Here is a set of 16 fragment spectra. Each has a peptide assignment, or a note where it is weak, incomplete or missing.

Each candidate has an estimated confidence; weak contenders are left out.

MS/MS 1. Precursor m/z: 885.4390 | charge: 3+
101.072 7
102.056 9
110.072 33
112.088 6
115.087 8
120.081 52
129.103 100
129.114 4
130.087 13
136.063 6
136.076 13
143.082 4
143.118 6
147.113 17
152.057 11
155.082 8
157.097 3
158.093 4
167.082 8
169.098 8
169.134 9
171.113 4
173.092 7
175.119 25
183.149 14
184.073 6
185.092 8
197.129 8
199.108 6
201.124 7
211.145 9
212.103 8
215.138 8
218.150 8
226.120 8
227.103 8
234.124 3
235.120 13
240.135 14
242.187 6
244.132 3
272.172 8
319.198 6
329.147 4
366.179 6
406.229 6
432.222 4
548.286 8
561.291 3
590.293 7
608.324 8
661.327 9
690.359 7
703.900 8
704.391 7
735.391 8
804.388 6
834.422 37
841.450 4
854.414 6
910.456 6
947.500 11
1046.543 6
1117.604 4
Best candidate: KLTDY[Phospho]KSSPHVEAAVIPETTSTAK selected as M+1 (0.70); else KLTDYKSS[Phospho]PHVEAAVIPETTSTAK selected as M+1 (0.15)
Source protein: 3-isopropylmalate dehydratase (leu-2, Q7RZ87); Taxon: Neurospora crassa; Neutral mass: 2653.295 Da (M+1 peak)
Peaks accounted for, assuming the first: 102.056 imm. E | 110.072 imm. H | 129.103 y1-18 | 130.087 y1-17 | 136.076 imm. Y | 147.113 y1 | 201.124 y2-17 | 218.150 y2 | 242.187 b2 | 319.198 y3 | 366.179 HVE internal | 406.229 y4 | 608.324 y6 | 804.388 b14^2+ | 834.422 y8 | 910.456 b16^2+ | 947.500 y9 | 1117.604 y11

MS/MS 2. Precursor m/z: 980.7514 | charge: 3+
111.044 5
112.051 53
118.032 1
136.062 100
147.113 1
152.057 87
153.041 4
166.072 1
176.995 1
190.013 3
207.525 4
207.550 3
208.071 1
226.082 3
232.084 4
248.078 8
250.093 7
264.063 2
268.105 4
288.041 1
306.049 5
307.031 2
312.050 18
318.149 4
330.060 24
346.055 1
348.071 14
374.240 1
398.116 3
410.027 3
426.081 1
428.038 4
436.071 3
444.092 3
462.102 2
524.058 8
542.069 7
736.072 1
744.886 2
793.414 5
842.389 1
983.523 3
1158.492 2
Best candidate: T[Phospho]M[Oxidation]THTATSNTNPPPS[Phospho]NQPQQQQGGIK selected as M+1 (0.20); else TM[Oxidation]THT[Phospho]ATSNTNPPPS[Phospho]NQPQQQQGGIK selected as M+1 (0.10); else TM[Oxidation]T[Phospho]HTATSNTNPPPS[Phospho]NQPQQQQGGIK selected as M+1 (0.10); else TM[Oxidation]THTATS[Phospho]NTNPPPS[Phospho]NQPQQQQGGIK selected as M+1 (0.05)
Neutral mass: 2939.232 Da (M+1 peak)
Peaks accounted for, assuming the first: 147.113 y1 | 374.240 y4 | 744.886 y14-98^2+ | 793.414 y15-98^2+ | 842.389 y15^2+ | 983.523 y9 | 1158.492 b11-98

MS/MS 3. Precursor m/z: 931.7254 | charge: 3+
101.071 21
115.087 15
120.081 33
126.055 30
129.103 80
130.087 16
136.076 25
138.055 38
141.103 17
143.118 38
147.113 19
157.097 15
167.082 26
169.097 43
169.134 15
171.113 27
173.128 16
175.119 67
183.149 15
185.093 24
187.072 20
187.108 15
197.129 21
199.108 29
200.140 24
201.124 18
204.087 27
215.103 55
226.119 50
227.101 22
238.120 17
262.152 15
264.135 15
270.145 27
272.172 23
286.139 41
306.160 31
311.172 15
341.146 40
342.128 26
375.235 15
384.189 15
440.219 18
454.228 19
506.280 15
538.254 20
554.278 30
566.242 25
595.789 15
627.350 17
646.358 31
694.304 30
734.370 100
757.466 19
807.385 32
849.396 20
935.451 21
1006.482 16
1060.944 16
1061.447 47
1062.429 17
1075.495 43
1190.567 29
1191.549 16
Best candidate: GILS[Phospho]AS[Phospho]PPATTSDEDPSAQLQMEMR selected as M+1 (0.35); else GILSAS[Phospho]PPATTS[Phospho]DEDPSAQLQMEMR selected as M+1 (0.15); else GILSAS[Phospho]PPAT[Phospho]TSDEDPSAQLQMEMR selected as M+1 (0.10); else GILSAS[Phospho]PPATT[Phospho]SDEDPSAQLQMEMR selected as M+1 (0.10)
Neutral mass: 2792.154 Da (M+1 peak)
Peaks accounted for, assuming the first: 101.071 imm. Q | 143.118 a2 | 171.113 b2 | 175.119 y1 | 270.145 PAT internal | 306.160 y2 | 342.128 EDP internal | 384.189 PSAQ internal | 538.254 y9-18^2+ | 566.242 y4 | 595.789 y10^2+ | 694.304 y5 | 807.385 y6 | 935.451 y7 | 1006.482 y8 | 1075.495 y9-18 | 1190.567 y10

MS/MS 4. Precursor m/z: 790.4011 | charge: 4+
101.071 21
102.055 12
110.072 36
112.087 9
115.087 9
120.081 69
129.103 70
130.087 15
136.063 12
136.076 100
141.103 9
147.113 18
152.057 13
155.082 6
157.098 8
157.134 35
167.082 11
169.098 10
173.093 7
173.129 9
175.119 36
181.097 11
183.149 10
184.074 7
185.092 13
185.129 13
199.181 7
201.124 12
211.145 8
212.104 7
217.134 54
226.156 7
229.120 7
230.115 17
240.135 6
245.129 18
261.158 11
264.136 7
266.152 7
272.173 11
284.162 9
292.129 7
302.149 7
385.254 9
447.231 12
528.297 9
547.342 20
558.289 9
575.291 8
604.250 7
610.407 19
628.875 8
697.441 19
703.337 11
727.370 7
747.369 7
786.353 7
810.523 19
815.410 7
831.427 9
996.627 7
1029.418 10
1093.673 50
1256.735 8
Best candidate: ALPFGSEDARS[Phospho]PTYVTQYPSVLSPKPLR selected as M+2 (0.35); else ALPFGSEDARSPTY[Phospho]VTQYPSVLSPKPLR selected as M+2 (0.25); else ALPFGS[Phospho]EDARSPTYVTQYPSVLSPKPLR selected as M+2 (0.15); else ALPFGSEDARSPT[Phospho]YVTQYPSVLSPKPLR selected as M+2 (0.05)
Source protein: Glycogenin (gnn, V5ILS6); Taxon: Neurospora crassa; Neutral mass: 3157.575 Da (M+2 peak)
Peaks accounted for, assuming the first: 101.071 imm. Q | 102.055 imm. E | 112.087 imm. R-17 | 120.081 imm. F | 136.076 imm. Y | 157.134 a2 | 175.119 y1 | 185.129 b2 | 266.152 PSV-18 internal | 284.162 PSV internal | 292.129 FGS internal | 302.149 PFG internal | 385.254 y3 | 547.342 y10^2+ | 610.407 y5 | 628.875 y11^2+ | 697.441 y6 | 810.523 y7 | 996.627 y9 | 1093.673 y10 | 1256.735 y11

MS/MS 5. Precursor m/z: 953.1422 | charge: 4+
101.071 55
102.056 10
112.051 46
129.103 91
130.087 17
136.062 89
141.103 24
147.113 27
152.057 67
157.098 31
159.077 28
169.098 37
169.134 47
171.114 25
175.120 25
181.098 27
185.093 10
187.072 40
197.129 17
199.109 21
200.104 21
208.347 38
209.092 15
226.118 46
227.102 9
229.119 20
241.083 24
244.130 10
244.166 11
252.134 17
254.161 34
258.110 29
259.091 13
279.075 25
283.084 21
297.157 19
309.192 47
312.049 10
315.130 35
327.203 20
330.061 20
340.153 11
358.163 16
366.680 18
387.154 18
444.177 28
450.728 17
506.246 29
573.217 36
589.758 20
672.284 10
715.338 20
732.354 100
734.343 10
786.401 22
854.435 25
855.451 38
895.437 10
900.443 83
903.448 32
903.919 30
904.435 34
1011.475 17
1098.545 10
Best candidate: DAQEEVEAPVPEDSHNADETAGS[Phospho]AT[Phospho]PTPAPESNGTK selected as M+1 (0.15); else DAQEEVEAPVPEDS[Phospho]HNADETAGSAT[Phospho]PTPAPESNGTK selected as M+1 (0.15); else DAQEEVEAPVPEDSHNADET[Phospho]AGSAT[Phospho]PTPAPESNGTK selected as M+1 (0.10); else DAQEEVEAPVPEDSHNADETAGSAT[Phospho]PT[Phospho]PAPESNGTK selected as M+1 (0.10)
Neutral mass: 3808.540 Da (M+1 peak)
Peaks accounted for, assuming the first: 101.071 imm. Q | 102.056 imm. E | 129.103 y1-18 | 130.087 y1-17 | 147.113 y1 | 159.077 a2 | 187.072 b2 | 315.130 b3 | 358.163 y7-17^2+ | 366.680 y7^2+ | 387.154 QEE internal | 444.177 b4 | 450.728 y9^2+ | 573.217 b5 | 672.284 b6 | 732.354 y7 | 900.443 y9 | 1098.545 y11

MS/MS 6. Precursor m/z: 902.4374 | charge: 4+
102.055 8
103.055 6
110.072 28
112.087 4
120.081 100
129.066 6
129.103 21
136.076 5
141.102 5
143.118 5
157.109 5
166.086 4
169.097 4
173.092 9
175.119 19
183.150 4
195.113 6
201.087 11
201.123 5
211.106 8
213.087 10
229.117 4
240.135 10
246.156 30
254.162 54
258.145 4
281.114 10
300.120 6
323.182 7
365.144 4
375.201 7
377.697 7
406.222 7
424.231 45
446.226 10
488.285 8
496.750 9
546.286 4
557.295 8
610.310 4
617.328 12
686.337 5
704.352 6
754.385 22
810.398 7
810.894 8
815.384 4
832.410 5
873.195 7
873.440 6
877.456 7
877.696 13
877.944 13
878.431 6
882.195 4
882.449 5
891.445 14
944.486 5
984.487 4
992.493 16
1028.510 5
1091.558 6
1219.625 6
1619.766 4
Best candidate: RPS[Phospho]TPGGRPIPMTVVEETPDSTGAVTHHEIEAR selected as M+2 (0.55); else RPST[Phospho]PGGRPIPMTVVEETPDSTGAVTHHEIEAR selected as M+2 (0.45)
Source protein: Uncharacterized protein (NCU02809, Q7SEK5); Taxon: Neurospora crassa; Neutral mass: 3605.720 Da (M+2 peak)
Peaks accounted for, assuming the first: 102.055 imm. E | 110.072 imm. H | 112.087 imm. R-17 | 129.066 GA internal | 157.109 y1-18 | 173.092 EA-28 internal | 175.119 y1 | 201.087 EA internal | 201.123 TV internal | 211.106 VE-18 internal | 213.087 PD internal | 229.117 VE internal | 246.156 y2 | 254.162 b2 | 300.120 PDS internal | 323.182 b3-98 | 375.201 y3 | 377.697 y6^2+ | 424.231 b4-98 | 446.226 y7^2+ | 488.285 y4 | 496.750 y8^2+ | 546.286 y9^2+ | 610.310 y11^2+ | 617.328 y5 | 704.352 y13^2+ | 754.385 y6 | 810.398 y15^2+ | 810.894 y15^2+ isotope | 873.440 y7-18 | 877.456 precursor-98^4+ | 878.431 b16^2+ | 891.445 y7 | 944.486 b18-98^2+ | 984.487 b18-18^2+ | 992.493 y8 | 1028.510 y29^3+ | 1091.558 y9 | 1219.625 y11 | 1619.766 y15

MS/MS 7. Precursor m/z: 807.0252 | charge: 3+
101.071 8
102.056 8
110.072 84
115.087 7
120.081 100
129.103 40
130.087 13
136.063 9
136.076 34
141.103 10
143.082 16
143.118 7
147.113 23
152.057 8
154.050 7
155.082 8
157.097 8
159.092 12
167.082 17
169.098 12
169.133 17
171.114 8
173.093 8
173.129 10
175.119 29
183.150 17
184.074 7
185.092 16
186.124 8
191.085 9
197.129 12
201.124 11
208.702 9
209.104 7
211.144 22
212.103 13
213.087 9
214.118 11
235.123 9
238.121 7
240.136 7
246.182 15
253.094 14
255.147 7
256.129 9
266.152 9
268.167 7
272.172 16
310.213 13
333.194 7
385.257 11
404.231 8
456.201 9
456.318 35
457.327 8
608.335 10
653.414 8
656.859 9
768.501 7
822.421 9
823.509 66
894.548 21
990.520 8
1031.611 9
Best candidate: SMHDFM[Oxidation]S[Phospho]PTEQHAPVLEIPR selected as M+1 (0.45); else SM[Oxidation]HDFMS[Phospho]PTEQHAPVLEIPR selected as M+1 (0.20); else S[Phospho]M[Oxidation]HDFMSPTEQHAPVLEIPR selected as M+1 (0.10)
Neutral mass: 2418.054 Da (M+1 peak)
Peaks accounted for, assuming the first: 101.071 imm. Q | 102.056 imm. E | 110.072 imm. H | 120.081 imm. F | 175.119 y1 | 191.085 a2 | 255.147 y2-17 | 268.167 APV internal | 272.172 y2 | 310.213 PVL internal | 385.257 y3 | 823.509 y7 | 894.548 y8 | 1031.611 y9

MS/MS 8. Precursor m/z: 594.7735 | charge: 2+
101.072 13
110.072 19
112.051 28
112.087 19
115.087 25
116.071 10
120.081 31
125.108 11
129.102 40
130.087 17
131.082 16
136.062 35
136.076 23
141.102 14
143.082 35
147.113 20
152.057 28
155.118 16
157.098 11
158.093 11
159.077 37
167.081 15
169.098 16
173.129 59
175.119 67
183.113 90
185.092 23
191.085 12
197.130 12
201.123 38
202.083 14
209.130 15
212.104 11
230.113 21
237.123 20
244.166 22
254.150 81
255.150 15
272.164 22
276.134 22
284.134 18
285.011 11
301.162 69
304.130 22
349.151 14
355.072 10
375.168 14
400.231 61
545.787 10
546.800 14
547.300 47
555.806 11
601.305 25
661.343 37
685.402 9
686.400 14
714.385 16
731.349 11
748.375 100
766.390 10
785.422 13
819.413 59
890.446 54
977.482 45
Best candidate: LSAASNFVGS[Phospho]R (0.99)
Mods: phosphorylation on S10; Formula: C47H78N15O19P; Precursor mass error: -1.0 ppm; Explained intensity: 66%; Source protein: 2-isopropylmalate synthase (leu-4, Q7SFM2); Taxon: Neurospora crassa; Neutral mass: 1187.532 Da
Peaks accounted for: 112.087 imm. R-17 | 115.087 AA-28 internal | 120.081 imm. F | 129.102 VG-28 internal | 131.082 SA-28 internal | 143.082 AA internal | 157.098 VG internal | 158.093 y1-17 | 159.077 SA internal | 173.129 a2 | 175.119 y1 | 183.113 b2-18 | 201.123 b2 | 202.083 SN internal | 212.104 SAA-18 internal | 230.113 SAA internal | 244.166 a3 | 254.150 b3-18 | 272.164 b3 | 301.162 y3-98 | 349.151 SNF internal | 400.231 y4-98 | 545.787 precursor-98^2+ | 547.300 y5-98 | 661.343 y6-98 | 748.375 y7-98 | 819.413 y8-98 | 890.446 y9-98 | 977.482 y10-98

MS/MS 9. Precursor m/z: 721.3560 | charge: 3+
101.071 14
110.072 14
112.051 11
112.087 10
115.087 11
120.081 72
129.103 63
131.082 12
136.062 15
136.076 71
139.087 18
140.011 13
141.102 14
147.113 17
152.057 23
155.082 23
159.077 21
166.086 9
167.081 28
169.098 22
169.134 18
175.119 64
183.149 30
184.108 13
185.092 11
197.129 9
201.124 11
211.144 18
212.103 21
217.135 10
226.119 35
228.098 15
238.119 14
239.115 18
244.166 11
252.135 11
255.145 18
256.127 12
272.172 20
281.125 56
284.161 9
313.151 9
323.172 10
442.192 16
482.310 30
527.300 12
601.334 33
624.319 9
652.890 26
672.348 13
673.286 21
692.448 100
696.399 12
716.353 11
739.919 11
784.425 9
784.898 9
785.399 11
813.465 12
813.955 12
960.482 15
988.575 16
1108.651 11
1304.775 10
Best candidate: SAS[Phospho]PNFSSPVSSNKPLPLPR (0.95)
Mods: phosphorylation on S3; Formula: C92H149N26O32P; Precursor mass error: -5.0 ppm; Explained intensity: 34%; Source protein: Uncharacterized protein (NCU01908, Q7SH98); Taxon: Neurospora crassa; Neutral mass: 2161.046 Da
Peaks accounted for: 112.087 imm. R-17 | 120.081 imm. F | 131.082 a2 | 159.077 b2 | 175.119 y1 | 228.098 b3-98 | 255.145 y2-17 | 272.172 y2 | 284.161 SPV internal | 482.310 y4 | 652.890 y12^2+ | 692.448 y6 | 696.399 y13^2+ | 739.919 y14^2+ | 813.465 y15^2+ | 1108.651 y10 | 1304.775 y12

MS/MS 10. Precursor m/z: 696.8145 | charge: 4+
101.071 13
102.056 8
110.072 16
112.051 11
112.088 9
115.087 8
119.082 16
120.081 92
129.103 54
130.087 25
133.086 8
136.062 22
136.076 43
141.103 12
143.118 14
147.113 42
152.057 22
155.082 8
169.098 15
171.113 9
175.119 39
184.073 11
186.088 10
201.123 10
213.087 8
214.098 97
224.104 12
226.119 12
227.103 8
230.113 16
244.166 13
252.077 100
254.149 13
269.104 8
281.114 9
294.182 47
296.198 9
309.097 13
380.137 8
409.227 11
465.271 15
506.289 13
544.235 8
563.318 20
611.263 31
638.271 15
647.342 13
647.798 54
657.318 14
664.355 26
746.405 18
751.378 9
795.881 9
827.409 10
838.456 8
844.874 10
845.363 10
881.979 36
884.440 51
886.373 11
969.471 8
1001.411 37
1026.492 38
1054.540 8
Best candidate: RS[Phospho]RT[Phospho]PM[Oxidation]TGQGAPAGGQGIGYTGPPHR selected as M+1 (0.40); else RSRT[Phospho]PM[Oxidation]T[Phospho]GQGAPAGGQGIGYTGPPHR selected as M+1 (0.35); else RS[Phospho]RTPM[Oxidation]T[Phospho]GQGAPAGGQGIGYTGPPHR selected as M+1 (0.15)
Source protein: RNP domain-containing protein (NCU02404, V5ILJ4); Taxon: Neurospora crassa; Neutral mass: 2783.229 Da (M+1 peak)
Peaks accounted for, assuming the first: 101.071 imm. Q | 110.072 imm. H | 112.088 imm. R-17 | 136.076 imm. Y | 175.119 y1 | 409.227 y3 | 506.289 y4 | 611.263 b11-98^2+ | 664.355 y6 | 827.409 y7 | 844.874 b17-98^2+ | 884.440 y8 | 1054.540 y10

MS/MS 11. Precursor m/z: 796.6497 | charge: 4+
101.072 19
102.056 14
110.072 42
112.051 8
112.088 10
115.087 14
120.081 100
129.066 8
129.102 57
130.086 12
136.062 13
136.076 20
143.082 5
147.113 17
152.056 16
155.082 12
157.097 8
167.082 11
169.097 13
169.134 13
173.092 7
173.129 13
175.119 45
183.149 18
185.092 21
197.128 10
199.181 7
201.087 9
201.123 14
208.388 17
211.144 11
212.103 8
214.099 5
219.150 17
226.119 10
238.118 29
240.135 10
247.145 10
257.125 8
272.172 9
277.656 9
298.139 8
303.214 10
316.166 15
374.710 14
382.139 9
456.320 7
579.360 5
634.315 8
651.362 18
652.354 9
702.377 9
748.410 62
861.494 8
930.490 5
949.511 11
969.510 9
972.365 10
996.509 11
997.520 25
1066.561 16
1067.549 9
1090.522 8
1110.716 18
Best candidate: SPS[Phospho]PAAELDVTEIQHLHSSQILPPHIER selected as M+2 (0.25); else S[Phospho]PSPAAELDVTEIQHLHSSQILPPHIER selected as M+2 (0.20); else SPSPAAELDVTEIQHLHS[Phospho]SQILPPHIER selected as M+2 (0.05)
Neutral mass: 3182.570 Da (M+2 peak)
Peaks accounted for, assuming the first: 101.072 imm. Q | 102.056 imm. E | 110.072 imm. H | 112.088 imm. R-17 | 157.097 a2 | 167.082 b2-18 | 175.119 y1 | 185.092 b2 | 240.135 PAA internal | 277.656 y4^2+ | 374.710 y6^2+ | 651.362 y5 | 748.410 y6 | 861.494 y7

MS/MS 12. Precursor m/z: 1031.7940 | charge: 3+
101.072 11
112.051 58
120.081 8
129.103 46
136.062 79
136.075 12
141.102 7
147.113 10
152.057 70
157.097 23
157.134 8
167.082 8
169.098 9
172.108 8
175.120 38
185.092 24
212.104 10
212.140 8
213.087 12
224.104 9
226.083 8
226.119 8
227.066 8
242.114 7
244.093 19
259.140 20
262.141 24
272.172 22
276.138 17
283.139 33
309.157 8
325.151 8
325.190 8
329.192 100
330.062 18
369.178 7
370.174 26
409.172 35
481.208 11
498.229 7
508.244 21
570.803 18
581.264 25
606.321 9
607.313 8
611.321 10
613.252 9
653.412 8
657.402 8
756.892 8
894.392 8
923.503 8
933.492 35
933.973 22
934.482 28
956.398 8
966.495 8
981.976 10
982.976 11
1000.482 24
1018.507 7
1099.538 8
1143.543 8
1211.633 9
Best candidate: SPGQQLS[Phospho]PTSPTGYSPTSPQYS[Phospho]PRTPGR selected as M+2 (0.10); else SPGQQLS[Phospho]PTSPTGYSPTSPQYSPRT[Phospho]PGR selected as M+2 (0.10); else SPGQQLS[Phospho]PTSPTGYS[Phospho]PTSPQYSPRTPGR selected as M+2 (0.05); else SPGQQLSPTS[Phospho]PTGYSPTSPQYS[Phospho]PRTPGR selected as M+2 (0.05)
Neutral mass: 3092.360 Da (M+2 peak)
Peaks accounted for, assuming the first: 101.072 imm. Q | 136.075 imm. Y | 157.097 a2 | 167.082 b2-18 | 175.120 y1 | 185.092 b2 | 224.104 b3-18 | 242.114 b3 | 283.139 PGQ internal | 329.192 y3 | 370.174 b4 | 409.172 TGYS internal | 481.208 b5-17 | 498.229 b5 | 570.803 y10-98^2+ | 611.321 b6 | 756.892 y14-98^2+

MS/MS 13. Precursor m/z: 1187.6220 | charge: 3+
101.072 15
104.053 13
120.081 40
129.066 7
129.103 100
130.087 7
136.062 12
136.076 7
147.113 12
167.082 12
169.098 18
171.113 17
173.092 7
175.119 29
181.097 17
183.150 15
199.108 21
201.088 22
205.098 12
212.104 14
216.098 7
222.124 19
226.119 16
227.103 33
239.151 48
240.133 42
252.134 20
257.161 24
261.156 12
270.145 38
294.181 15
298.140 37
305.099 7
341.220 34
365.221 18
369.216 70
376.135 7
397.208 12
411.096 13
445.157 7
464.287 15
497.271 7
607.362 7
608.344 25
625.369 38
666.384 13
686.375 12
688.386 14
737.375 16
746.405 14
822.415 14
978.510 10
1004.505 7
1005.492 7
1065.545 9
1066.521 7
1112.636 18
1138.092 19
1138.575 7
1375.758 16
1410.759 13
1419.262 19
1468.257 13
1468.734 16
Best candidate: KQPTAVPPVAVTTPNQEISQPPS[Phospho]PIRPITNSSK selected as M+1 (0.60)
Neutral mass: 3559.844 Da (M+1 peak)
Peaks accounted for: 101.072 imm. Q | 120.081 b2-18^2+ | 129.103 y1-18 | 130.087 y1-17 | 147.113 y1 | 169.098 b3-17^2+ | 239.151 b2-18 | 240.133 b2-17 | 252.134 PTA-18 internal | 257.161 b2 | 270.145 PTA internal | 294.181 VPP internal | 365.221 AVPP internal | 369.216 PTAV internal | 464.287 PPVAV internal | 607.362 b6-18 | 608.344 b6-17 | 625.369 b6 | 688.386 y13-98^2+ | 737.375 y13^2+ | 746.405 y7 | 1112.636 y10 | 1375.758 y13-98 | 1419.262 y27-98^2+ | 1468.257 y27^2+

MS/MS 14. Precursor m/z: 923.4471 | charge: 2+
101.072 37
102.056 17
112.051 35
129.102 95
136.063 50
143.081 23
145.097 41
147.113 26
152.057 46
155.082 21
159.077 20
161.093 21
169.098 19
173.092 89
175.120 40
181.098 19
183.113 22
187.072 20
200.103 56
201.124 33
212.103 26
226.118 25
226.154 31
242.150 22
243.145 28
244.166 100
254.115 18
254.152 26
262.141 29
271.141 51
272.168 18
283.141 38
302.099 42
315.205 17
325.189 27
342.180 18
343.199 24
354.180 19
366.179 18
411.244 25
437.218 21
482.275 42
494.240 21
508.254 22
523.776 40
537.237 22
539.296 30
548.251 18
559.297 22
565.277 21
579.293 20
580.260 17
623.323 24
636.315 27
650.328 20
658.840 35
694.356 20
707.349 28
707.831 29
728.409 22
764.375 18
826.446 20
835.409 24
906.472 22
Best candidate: PGPNAAAQAAVT[Phospho]AAM[Oxidation]RPR (0.85)
Mods: phosphorylation on T12 and oxidation on M15; Formula: C73H125N26O26PS; Precursor mass error: +4.3 ppm; Explained intensity: 12%; Source protein: C2H2 transcription factor (NCU09496, Q7S009); Taxon: Neurospora crassa; Neutral mass: 1844.880 Da
Peaks accounted for: 101.072 imm. Q | 155.082 b2 | 175.120 y1 | 366.179 b4 | 411.244 y3-17 | 437.218 b5 | 508.254 b6 | 579.293 b7 | 707.349 b8

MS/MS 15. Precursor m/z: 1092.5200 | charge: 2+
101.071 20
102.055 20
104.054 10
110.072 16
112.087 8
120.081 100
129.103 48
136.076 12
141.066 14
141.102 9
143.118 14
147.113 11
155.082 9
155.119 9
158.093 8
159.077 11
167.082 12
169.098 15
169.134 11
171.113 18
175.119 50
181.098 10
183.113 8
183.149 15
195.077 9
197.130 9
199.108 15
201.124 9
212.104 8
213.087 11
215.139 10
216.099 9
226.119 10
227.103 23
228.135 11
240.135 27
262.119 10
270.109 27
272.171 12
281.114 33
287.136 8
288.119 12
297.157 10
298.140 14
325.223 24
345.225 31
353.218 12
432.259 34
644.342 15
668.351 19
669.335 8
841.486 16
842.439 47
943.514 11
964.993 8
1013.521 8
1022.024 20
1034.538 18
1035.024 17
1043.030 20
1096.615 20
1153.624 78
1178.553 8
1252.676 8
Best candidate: GLSIN[Deamidated]S[Phospho]DYVPTLPTPDLSGR selected as M+1 (0.70); else GLSINS[Phospho]DYVPTLPTPDLSGR selected as M+2 (0.10)
Neutral mass: 2183.025 Da (M+1 peak)
Peaks accounted for, assuming the first: 112.087 imm. R-17 | 136.076 imm. Y | 143.118 a2 | 158.093 y1-17 | 171.113 b2 | 175.119 y1 | 240.135 b3-18 | 353.218 b4-18 | 432.259 y4 | 644.342 y6 | 842.439 y8 | 1043.030 precursor-98^2+ | 1153.624 y11 | 1252.676 y12

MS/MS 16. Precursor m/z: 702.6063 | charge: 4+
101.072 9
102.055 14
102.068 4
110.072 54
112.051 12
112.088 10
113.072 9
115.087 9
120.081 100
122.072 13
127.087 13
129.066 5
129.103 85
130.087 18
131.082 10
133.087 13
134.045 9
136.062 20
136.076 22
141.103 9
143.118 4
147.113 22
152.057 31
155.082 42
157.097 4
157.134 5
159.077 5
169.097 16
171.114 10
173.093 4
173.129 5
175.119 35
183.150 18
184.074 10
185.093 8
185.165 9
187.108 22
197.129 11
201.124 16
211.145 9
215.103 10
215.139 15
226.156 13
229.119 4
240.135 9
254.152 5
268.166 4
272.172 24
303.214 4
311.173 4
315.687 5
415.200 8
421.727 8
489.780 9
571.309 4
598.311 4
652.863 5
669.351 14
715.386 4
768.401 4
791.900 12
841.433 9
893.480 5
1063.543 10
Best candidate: unidentified
Neutral mass: 2806.396 Da

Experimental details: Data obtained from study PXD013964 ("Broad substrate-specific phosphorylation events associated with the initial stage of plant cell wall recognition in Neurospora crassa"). The sample comes from Neurospora crassa. The digest was prepared with trypsin. Tandem mass spectra were obtained on Q Exactive.